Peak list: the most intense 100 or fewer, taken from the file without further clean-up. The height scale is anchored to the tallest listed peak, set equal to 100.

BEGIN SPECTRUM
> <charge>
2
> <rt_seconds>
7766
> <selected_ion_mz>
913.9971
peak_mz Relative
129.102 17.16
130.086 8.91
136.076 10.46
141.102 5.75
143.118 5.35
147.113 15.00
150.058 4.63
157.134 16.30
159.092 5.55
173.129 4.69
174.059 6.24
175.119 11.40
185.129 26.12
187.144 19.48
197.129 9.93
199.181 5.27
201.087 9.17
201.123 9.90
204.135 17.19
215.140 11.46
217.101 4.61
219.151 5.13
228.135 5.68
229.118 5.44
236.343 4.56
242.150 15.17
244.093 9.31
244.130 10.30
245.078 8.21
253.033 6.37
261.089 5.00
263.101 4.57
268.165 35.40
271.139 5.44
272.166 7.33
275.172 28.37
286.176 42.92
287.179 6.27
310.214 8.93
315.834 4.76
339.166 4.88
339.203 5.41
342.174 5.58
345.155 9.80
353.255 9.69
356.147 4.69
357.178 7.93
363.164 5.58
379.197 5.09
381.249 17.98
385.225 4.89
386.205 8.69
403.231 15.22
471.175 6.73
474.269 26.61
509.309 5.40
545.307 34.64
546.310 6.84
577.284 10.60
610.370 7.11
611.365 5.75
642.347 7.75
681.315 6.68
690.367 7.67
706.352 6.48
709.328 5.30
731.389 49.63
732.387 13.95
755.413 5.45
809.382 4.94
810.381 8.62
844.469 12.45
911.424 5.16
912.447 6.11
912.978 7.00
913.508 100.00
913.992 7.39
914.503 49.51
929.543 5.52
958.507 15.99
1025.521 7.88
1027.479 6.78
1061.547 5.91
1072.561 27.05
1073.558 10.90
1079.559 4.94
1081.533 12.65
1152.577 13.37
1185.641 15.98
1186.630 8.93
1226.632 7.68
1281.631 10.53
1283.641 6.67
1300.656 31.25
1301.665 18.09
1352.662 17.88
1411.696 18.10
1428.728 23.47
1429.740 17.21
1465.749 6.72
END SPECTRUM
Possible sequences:
* ALTLQDLNNIWAAQAGK	0.99
Mods: none
Molecular formula: C81H131N23O25
Calculated mass: 1825.9686 Da
Intensity explained: 57%
Bonds covered: 15 of 16
Protein: Ubiquitin carboxyl-terminal hydrolase 9Y (Usp9y, F8VPU6)
Species: Mus musculus
Peak assignments:
147.113  y1 +K
204.135  y2 +G
275.172  y3 +A
403.231  y4 +Q
474.269  y5 +A
545.307  y6 +A
731.389  y7 +W
844.469  y8 +I
958.507  y9 +N
1072.561  y10 +N
1185.641  y11 +L
1300.656  y12 +D
1428.728  y13 +Q
185.129  b2 +AL
286.176  b3 +T
642.347  b6 +LQD
129.102  y1-18
130.086  y1-17
386.205  y4-17
1283.641  y12-17
1411.696  y13-17
706.352  y13-17^2
268.165  b3-18
381.249  b4-18
509.309  b5-18
157.134  a2
913.992  p^2
187.144  internal LT-28
197.129  internal LT-18
201.123  internal DL-28
215.140  internal LT
228.135  internal LN
229.118  internal DL
242.150  internal LQ
244.093  internal QD
271.139  internal AAQ
357.178  internal LQD
159.092  immonium W
287.179  b3 M+1
546.310  y6 M+1
732.387  y7 M+1
1073.558  y10 M+1
1301.665  y12 M+1
1429.740  y13 M+1
Probably mixed in: FSQLAEAYEVLSDEVK, 2+, precursor 914.46. Ions: y5 577.284, y6 690.367, y10 1152.577, y11 1281.631, y12 1352.662, y13 1465.749

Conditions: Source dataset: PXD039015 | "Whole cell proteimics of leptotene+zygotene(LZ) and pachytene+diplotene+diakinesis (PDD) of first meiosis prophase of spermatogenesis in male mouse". In terms of species, the sample is from Mus musculus. Protein cleavage by trypsin. Setup: Q Exactive Plus, HCD.